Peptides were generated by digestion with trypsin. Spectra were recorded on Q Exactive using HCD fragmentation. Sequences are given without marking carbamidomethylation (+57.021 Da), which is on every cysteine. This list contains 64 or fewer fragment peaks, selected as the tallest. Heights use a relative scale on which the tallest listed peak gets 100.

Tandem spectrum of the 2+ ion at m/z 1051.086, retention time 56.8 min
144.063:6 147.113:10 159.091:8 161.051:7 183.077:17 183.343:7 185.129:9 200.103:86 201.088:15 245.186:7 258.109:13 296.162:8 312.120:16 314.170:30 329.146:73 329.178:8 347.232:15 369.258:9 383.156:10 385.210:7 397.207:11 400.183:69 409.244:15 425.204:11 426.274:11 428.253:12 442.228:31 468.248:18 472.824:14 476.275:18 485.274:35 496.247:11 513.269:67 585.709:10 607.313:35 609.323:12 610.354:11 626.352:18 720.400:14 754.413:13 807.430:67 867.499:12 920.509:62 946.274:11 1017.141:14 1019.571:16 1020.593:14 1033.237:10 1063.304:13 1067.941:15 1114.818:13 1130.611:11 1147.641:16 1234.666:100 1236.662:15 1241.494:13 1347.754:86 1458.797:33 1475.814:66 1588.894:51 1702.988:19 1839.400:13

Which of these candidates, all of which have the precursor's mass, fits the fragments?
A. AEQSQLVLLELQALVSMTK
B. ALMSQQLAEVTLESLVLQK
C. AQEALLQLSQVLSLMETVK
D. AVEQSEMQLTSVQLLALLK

Choice C (AQEALLQLSQVLSLMETVK).

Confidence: 99%
Ions assigned:
  1234.666 y11
  1347.754 y12
  200.103 b2
  329.146 b3
  400.183 b4
  513.269 b5
  807.430 y7
  1475.814 y13
  920.509 y8
  1588.894 y14
  607.313 y5
  485.274 a5
  1458.797 y13-NH3
  442.228 int(QEAL)
  314.170 int(EAL)
  476.275 y4
  626.352 b6
  183.077 b2-NH3
  312.120 b3-NH3
  1019.571 y9
  1147.641 y10
  347.232 y3
  201.088 int(EA)
  720.400 y6
  258.109 int(QE)
  754.413 b7
  428.253 int(LSQV)
  609.323 b6-NH3
  867.499 b8
  496.247 b5-NH3
  426.274 int(ALLQ)
  1130.611 y10-NH3
  383.156 b4-NH3
  147.113 y1
  185.129 int(AL)
  296.162 int(EAL-H2O)